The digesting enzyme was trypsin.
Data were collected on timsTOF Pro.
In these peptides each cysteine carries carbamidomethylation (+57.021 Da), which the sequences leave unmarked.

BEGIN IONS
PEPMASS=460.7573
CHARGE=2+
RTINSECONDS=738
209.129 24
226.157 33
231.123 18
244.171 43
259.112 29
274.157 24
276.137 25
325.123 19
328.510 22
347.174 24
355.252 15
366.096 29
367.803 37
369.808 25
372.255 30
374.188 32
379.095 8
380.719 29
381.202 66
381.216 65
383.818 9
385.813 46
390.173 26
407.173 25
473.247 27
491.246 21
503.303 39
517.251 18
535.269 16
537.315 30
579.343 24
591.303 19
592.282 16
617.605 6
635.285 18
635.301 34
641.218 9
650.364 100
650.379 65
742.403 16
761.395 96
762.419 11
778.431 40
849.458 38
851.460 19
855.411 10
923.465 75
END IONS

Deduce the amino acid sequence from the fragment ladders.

With m/z 460.7573 and charge 2+, the precursor has a neutral mass of 919.500 Da.

Reading the y ions from the C-terminus, with water plus a proton (19.018) as the start:
y 372.255: +353.237 = an unassigned stretch
y 503.303: +131.048 = M
y 650.364: +147.061 = F
y 778.431: +128.067 = Q
y 849.458: +71.027 = A
Going from the last y ion to the whole peptide (MH+): 71.05 = A

Combined: AAQFM(353.237 Da). These steps give only the mass of each gap.

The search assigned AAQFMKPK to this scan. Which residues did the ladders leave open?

353.237 Da is KPK, whose residues add up to 353.243.
Calculated mass 919.495 Da; observed 919.500 Da.

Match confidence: 99%
Marked peaks: 372.255 = y3 | 381.202 = y6-NH3++ | 407.173 = QFM internal | 503.303 = y4 | 535.269 = QFMK internal | 650.364 = y5 | 761.395 = y6-NH3 | 778.431 = y6 | 849.458 = y7